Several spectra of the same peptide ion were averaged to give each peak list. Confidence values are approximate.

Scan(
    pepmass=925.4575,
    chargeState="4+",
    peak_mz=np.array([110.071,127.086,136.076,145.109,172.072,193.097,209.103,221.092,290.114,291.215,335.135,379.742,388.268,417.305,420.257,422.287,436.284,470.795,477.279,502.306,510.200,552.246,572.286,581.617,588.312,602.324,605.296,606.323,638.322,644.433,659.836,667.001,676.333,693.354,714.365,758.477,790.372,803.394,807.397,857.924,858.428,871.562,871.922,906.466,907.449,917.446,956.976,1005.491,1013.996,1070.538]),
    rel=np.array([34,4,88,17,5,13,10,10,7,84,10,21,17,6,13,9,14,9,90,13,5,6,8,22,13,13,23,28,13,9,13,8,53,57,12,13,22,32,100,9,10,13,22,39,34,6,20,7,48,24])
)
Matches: {"(+144.10)-K(+144.10)VQNLC(+57.02)GDDTADHAVNIVGYGNYVNSEGEK(+144.10)": "99%"}
Chemical formula: C149[13C]9H248N43[15N]3O54S | Monoisotopic mass: 3697.8008 Da | Bond coverage: 19 of 29 | Protein match: Serine-repeat antigen protein 5 (SERA5, Q9TY95) | Position in protein: 750-779
Assignments: 110.071 Imm-H, 136.076 Imm-Y, 145.109 intact tag, 172.072 internal GN, 193.097 internal GY-CO, 209.103 internal HA, 221.092 internal GY, 291.215 y1, 335.135 internal YGN, 379.742 b4++, 417.305 b1, 420.257 y2, 436.284 b5++, 477.279 y3, 581.617 b13+++, 588.312 y4-H2O, 602.324 b8++, 605.296 b14+++, 606.323 y4, 638.322 b15+++, 644.433 b3, 659.836 b9++, 676.333 b16+++, 693.354 y5, 758.477 b4, 790.372 y6-NH3, 803.394 b12++, 807.397 y6, 871.562 b5, 871.922 b13++, 906.466 y7, 907.449 b14++, 956.976 b15++, 1005.491 b16-NH3++, 1013.996 b16++, 1070.538 b17++

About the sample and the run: In terms of species, the sample is from Plasmodium falciparum. Ions fragmented via HCD.